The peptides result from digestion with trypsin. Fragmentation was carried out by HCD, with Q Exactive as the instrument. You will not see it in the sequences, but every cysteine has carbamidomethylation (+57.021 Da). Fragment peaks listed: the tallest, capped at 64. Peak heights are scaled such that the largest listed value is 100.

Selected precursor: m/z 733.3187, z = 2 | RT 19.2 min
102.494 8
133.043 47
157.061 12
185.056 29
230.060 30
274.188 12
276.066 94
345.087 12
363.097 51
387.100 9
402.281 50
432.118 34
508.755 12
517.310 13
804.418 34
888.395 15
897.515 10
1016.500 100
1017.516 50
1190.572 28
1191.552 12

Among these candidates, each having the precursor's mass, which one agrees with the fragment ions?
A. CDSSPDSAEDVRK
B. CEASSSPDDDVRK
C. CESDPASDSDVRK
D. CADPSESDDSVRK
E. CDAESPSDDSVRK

Candidate A. b and y ions with a match: 8 for A, 2 for B, 2 for C, 1 for D and 3 for E.

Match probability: 0.99
Assignments:
- a1+, 133.043
- b2+, 276.066
- b3-H2O+, 345.087
- b3+, 363.097
- y3+, 402.281
- b4-H2O+, 432.118
- y9++, 508.755
- y4+, 517.310
- y7+, 804.418
- y9+, 1016.500
- y11+, 1190.572